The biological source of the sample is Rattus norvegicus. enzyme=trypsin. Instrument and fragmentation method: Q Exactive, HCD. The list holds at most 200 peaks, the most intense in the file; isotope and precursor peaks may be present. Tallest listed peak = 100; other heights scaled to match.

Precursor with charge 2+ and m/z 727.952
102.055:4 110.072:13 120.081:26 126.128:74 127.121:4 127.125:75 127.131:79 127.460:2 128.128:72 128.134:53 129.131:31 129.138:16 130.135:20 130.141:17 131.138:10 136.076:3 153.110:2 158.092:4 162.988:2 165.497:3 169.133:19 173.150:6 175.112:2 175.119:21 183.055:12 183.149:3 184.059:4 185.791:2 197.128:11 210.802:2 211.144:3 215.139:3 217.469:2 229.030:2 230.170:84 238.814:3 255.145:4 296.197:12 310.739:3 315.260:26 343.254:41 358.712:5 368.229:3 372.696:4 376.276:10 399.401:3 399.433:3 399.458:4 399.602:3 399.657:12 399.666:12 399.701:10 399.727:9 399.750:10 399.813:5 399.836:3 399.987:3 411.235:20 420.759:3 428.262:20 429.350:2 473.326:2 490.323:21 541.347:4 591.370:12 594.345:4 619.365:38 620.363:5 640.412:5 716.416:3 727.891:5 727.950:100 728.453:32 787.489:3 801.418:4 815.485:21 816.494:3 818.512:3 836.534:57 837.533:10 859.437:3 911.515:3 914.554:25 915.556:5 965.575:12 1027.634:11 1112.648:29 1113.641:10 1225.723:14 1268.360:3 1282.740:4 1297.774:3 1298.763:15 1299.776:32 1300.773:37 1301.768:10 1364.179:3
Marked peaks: 175.119 y1 | 428.262 y4 | 541.347 y5 | 640.412 y6 | 836.534 y8 | 965.575 y9 | 1112.648 y10 | 343.254 b1 | 490.323 b2 | 619.365 b3 | 716.416 b4 | 815.485 b5 | 914.554 b6 | 1027.634 b7 | 158.092 y1-NH3 | 411.235 y4-NH3 | 315.260 a1 | 591.370 a3 | 787.489 a5 | 727.950 p++ | 169.133 int(PV-CO) | 183.149 int(IP-CO) | 197.128 int(PV) | 211.144 int(IP) | 296.197 int(PVV) | 102.055 Imm-E | 120.081 Imm-F | 230.170 cleaved tag | 126.128 reporter ion | 127.121 reporter ion | 127.125 reporter ion | 127.131 reporter ion | 128.128 reporter ion | 128.134 reporter ion | 129.131 reporter ion | 129.138 reporter ion | 130.135 reporter ion | 130.141 reporter ion | 131.138 reporter ion | 620.363 b3 13C | 728.453 p++ 13C | 816.494 b5 13C | 837.533 y8 13C | 915.556 b6 13C
Hits:
1. (+229.16)-LFEPVVIPVGR 99%
Theoretical neutral mass: 1453.8860 Da; Explained intensity: 78%; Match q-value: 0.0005; Source protein: Neutrophil cytosol factor 2 (Ncf2, R4I3Z7); Residues: 171-181; Species: Rattus norvegicus; Stretches of unproven order: P8-G10